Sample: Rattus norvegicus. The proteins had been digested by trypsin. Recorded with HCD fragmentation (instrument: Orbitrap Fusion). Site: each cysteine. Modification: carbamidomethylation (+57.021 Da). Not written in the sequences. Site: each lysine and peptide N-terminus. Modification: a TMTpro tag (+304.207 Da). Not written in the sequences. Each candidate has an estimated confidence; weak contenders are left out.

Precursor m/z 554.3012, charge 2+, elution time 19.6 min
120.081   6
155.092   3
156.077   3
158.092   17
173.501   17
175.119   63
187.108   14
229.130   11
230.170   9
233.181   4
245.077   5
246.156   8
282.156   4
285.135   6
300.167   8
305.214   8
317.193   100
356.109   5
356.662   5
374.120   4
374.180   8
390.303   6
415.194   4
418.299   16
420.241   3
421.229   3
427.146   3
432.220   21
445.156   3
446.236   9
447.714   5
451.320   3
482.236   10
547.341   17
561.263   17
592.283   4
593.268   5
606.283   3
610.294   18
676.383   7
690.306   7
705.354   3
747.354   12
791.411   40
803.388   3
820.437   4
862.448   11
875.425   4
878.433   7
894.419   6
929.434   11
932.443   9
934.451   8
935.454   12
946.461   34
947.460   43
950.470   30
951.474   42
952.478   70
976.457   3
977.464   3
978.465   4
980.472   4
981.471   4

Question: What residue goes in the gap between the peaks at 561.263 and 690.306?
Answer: Observed difference: 129.043. Matching residue: glutamate (E). Residue mass: 129.043.

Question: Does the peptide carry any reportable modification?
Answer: None.

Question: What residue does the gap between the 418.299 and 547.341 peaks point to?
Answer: Spacing 129.042 -> glutamate (E), residue mass 129.043.

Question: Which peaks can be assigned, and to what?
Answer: 175.119 is y1 +R; 246.156 is y2 +A; 317.193 is y3 +A; 446.236 is y4 +E; 561.263 is y5 +D; 690.306 is y6 +E; 418.299 is b1 +L; 547.341 is b2 +E; 791.411 is b4 +DE; 862.448 is b5 +A; 158.092 is y1-17; 229.130 is y2-17; 300.167 is y3-17; 390.303 is a1; 356.109 is EDE-18 internal; 374.120 is EDE internal; 445.156 is EDEA internal; 305.214 is cleaved tag

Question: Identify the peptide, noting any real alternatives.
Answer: LEDEAAR
Posterior probability: 99%

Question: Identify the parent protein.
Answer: Intersectin 2 (Itsn2, A0A8I6A8K6), residues 722 to 728 (shared; other genes: 2).

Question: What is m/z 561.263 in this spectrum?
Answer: mz=561.263; ion=y5; description=the last 5 residues (DEAAR), charge 1+